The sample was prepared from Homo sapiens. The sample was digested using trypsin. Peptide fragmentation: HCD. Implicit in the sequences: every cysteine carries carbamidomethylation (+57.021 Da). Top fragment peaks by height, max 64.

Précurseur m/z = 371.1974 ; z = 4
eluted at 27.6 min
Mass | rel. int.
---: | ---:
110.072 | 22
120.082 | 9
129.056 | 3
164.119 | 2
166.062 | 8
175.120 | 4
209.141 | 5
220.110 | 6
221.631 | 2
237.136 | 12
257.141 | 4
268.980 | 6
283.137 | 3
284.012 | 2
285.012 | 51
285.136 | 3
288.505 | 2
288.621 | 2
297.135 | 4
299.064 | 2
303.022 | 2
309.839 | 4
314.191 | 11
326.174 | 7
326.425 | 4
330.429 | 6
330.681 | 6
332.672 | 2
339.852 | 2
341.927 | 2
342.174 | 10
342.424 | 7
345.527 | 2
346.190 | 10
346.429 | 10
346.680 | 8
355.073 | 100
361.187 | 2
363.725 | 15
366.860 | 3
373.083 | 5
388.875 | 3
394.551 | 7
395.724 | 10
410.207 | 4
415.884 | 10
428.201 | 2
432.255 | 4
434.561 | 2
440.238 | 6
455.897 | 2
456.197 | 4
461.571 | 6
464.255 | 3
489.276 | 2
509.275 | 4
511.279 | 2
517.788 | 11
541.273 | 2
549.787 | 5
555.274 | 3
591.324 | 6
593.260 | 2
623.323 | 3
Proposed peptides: {"VHFGNHVVM(ox)NRR": "99%"}
Mods: oxidation on M9
Molecular formula: C63H100N24O16S
Monoisotopic mass: 1480.7470 Da
Intensity explained: 37%
Bonds covered: 7 of 11
Source protein: Galactoside-binding soluble lectin 13 (LGALS13, Q9UHV8)
Position in protein: 56-67
Measured neutral mass: 1480.760 Da
Stretches of unproven order: G4-N5, V8-R11
Peaks accounted for: 110.072 -> H immonium; 120.082 -> F immonium; 175.120 -> y1; 209.141 -> a2; 237.136 -> b2; 309.839 -> y7^3+; 314.191 -> y5-CH4SO^2+; 346.190 -> y5^2+; 346.429 -> y11^4+; 346.680 -> y11^4+ M+1; 363.725 -> y6-CH4SO^2+; 366.860 -> y9^3+; 395.724 -> y6^2+; 415.884 -> y10^3+; 432.255 -> y7-CH4SO^2+; 461.571 -> y11^3+; 464.255 -> y7^2+; 517.788 -> y9-CH4SO^2+; 541.273 -> y9-NH3^2+; 549.787 -> y9^2+; 555.274 -> b5; 591.324 -> y10-CH4SO^2+; 623.323 -> y10^2+